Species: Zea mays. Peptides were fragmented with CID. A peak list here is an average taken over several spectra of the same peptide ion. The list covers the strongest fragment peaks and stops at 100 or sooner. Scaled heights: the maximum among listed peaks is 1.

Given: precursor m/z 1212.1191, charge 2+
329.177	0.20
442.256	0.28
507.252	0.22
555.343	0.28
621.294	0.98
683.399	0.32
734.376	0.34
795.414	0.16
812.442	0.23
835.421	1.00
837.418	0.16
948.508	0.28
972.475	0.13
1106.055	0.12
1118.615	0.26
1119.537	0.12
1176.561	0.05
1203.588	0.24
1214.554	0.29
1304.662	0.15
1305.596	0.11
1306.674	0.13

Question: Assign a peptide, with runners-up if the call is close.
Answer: TLNLLQEC[Carbamidomethyl]FGEGIITINQMTK (0.99)

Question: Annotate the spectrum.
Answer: 329.177 -> b3, 442.256 -> b4, 507.252 -> y4, 555.343 -> b5, 621.294 -> y5, 683.399 -> b6, 734.376 -> y6, 795.414 -> b7-NH3, 812.442 -> b7, 835.421 -> y7, 948.508 -> y8, 972.475 -> b8, 1118.615 -> y10, 1119.537 -> b9, 1176.561 -> b10, 1203.588 -> precursor-NH3^2, 1304.662 -> y12, 1305.596 -> b11

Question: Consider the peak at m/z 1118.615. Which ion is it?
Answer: Peak at m/z 1118.615, assigned y10: the last 10 residues (GIITINQMTK), charge 1+.

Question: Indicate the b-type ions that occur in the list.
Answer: b3, b4, b5, b6, b7, b8, b9, b10 and b11.

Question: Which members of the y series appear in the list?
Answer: y4, y5, y6, y7, y8, y10 and y12.

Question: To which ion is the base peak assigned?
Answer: The identity of the m/z 835.421 peak is y7: the last 7 residues (TINQMTK), charge 1+.